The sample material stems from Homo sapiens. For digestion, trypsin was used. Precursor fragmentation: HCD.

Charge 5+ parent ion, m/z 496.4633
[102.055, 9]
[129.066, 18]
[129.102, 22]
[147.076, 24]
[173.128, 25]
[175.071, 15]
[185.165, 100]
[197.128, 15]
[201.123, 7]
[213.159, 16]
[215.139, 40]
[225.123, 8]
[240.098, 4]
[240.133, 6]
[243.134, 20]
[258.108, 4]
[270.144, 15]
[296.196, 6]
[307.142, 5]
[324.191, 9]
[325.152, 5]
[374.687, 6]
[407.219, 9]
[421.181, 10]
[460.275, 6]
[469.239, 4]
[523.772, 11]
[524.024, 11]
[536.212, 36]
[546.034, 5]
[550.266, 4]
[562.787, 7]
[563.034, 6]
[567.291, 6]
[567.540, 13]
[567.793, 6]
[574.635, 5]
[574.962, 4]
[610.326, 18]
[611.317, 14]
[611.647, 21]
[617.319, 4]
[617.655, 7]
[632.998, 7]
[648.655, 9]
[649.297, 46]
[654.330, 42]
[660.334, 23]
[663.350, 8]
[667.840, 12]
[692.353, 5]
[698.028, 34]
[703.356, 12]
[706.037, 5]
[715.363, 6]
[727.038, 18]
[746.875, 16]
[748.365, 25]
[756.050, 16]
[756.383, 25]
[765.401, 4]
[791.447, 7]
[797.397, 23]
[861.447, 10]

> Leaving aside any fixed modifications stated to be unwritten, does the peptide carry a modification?
Yes; oxidation on M20.

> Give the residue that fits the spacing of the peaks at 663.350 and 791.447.
Gap: 128.097 | Match: lysine (K) | Residue mass: 128.095

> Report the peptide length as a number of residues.
Residue count: 22.

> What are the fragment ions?
550.266 y4 | 663.350 y5 +I | 791.447 y6 +K | 460.275 y7++ +K | 610.326 y10++ +GNE | 407.219 y10+++ | 667.840 y11++ +D | 703.356 y12++ +A | 469.239 y12+++ | 746.875 y13++ +S | 797.397 y14++ +T | 861.447 y15++ +K | 574.635 y15+++ | 617.319 y16+++ +Q | 660.334 y17+++ +E | 698.028 y18+++ +I | 727.038 y19+++ +S | 756.050 y20+++ +S | 213.159 b2 +VI | 765.401 y14-CH4SO++ | 185.165 a2 | 102.055 immonium E | 617.655 y16+++ iso1 | 756.383 y20+++ iso1

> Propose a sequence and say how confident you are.
VISSIEQKTSADGNEKKIEM(ox)VR
Reliability: 99%